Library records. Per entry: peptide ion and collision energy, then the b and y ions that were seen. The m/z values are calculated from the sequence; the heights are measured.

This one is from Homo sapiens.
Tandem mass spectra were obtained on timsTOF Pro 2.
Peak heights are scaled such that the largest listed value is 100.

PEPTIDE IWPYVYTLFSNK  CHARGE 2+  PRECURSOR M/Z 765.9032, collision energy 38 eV
300.171; 57 (b2)
348.188; 35 (y3)
495.256; 51 (y4)
608.340; 67 (y5)
709.388; 81 (y6)
872.451; 69 (y7)
971.520; 59 (y8)
1134.583; 100 (y9)
1231.636; 98 (y10)

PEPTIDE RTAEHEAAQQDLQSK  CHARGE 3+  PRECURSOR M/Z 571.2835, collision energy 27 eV
298.151; 70 (b5^2)
398.191; 100 (b7^2)
433.709; 34 (b8^2)
497.739; 54 (b9^2)
590.314; 29 (y5)
619.281; 54 (b11^2)
675.823; 57 (b12^2)
739.853; 53 (b13^2)
866.411; 34 (b8)
917.469; 30 (y8)
988.506; 28 (y9)

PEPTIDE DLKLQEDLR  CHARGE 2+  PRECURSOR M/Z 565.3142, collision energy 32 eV
229.118; 12 (b2)
470.297; 40 (b4)
660.331; 61 (y5)
727.398; 18 (b6)
773.415; 100 (y6)
901.510; 94 (y7)
1014.594; 13 (y8)

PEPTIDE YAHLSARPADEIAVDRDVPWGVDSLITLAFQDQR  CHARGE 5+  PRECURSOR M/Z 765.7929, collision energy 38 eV
418.204; 85 (y3)
546.263; 83 (y4)
546.296; 73 (y9^2)
693.331; 84 (y5)
764.369; 72 (y6)
805.402; 47 (b15^2)
877.453; 66 (y7)
978.500; 44 (y8)
990.500; 100 (b18^2)
1091.584; 48 (y9)
1108.577; 80 (y19^2)
1311.141; 96 (b24^2)

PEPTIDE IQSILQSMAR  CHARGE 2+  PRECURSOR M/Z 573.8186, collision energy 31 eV
329.182; 70 (b3)
442.266; 57 (b4)
683.409; 43 (b6)
705.371; 75 (y6)
818.455; 57 (y7)
901.481; 71 (b8)
905.487; 100 (y8)

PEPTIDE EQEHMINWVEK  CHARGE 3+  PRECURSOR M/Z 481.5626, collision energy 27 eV
276.155; 54 (y2)
375.224; 100 (y3)
524.210; 45 (b4)
528.768; 63 (y8^2)
561.303; 97 (y4)
593.290; 64 (y9^2)
648.788; 72 (b10^2)
655.250; 46 (b5)
657.319; 29 (y10^2)
675.346; 87 (y5)
768.334; 90 (b6)
788.430; 35 (y6)
882.377; 23 (b7)
919.471; 38 (y7)

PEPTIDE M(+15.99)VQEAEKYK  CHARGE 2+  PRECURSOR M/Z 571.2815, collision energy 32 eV
310.176; 79 (y2)
375.170; 100 (b3)
438.271; 79 (y3)
575.249; 84 (b5)
638.351; 57 (y5)
704.292; 37 (b6)
767.393; 59 (y6)
895.452; 69 (y7)
994.520; 71 (y8)

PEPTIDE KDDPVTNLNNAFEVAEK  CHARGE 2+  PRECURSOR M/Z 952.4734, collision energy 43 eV
347.193; 100 (y3)
359.156; 44 (b3)
446.261; 61 (y4)
555.277; 93 (b5)
575.304; 48 (y5)
656.325; 28 (b6)
722.372; 58 (y6)
883.452; 33 (b8)
1134.579; 43 (y10)
1248.622; 37 (y11)
1349.670; 29 (y12)
1545.791; 68 (y14)
1557.754; 44 (b14)

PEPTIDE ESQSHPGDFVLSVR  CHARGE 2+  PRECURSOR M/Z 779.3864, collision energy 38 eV
345.140; 96 (b3)
432.173; 54 (b4)
569.231; 100 (b5)
573.372; 99 (y5)
720.440; 54 (y6)
835.467; 21 (y7)
838.333; 52 (b8)
892.489; 59 (y8)
985.401; 56 (b9)
989.541; 100 (y9)
1126.600; 36 (y10)
1213.632; 43 (y11)

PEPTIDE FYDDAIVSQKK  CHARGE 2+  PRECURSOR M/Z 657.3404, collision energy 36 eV
275.208; 100 (y2)
311.139; 40 (b2)
490.298; 54 (y4)
541.193; 54 (b4)
589.367; 45 (y5)
612.230; 45 (b5)
702.451; 42 (y6)
773.488; 29 (y7)
824.383; 20 (b7)
888.515; 31 (y8)
1003.542; 48 (y9)
1166.605; 47 (y10)

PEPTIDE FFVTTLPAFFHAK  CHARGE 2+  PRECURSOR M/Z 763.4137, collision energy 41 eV
295.144; 54 (b2)
355.209; 42 (y3)
394.213; 21 (b3)
495.260; 61 (b4)
502.277; 87 (y4)
596.308; 43 (b5)
649.346; 36 (y5)
709.392; 36 (b6)
720.383; 39 (y6)
817.436; 90 (y7)
930.520; 3 (y8)
1031.567; 43 (y9)
1132.615; 45 (y10)
1231.683; 100 (y11)
1379.715; 17 (b12)

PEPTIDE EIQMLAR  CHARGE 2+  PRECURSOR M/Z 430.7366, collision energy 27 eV
246.156; 64 (y2)
359.240; 94 (y3)
490.281; 49 (y4)
502.233; 32 (b4)
618.339; 100 (y5)
731.423; 44 (y6)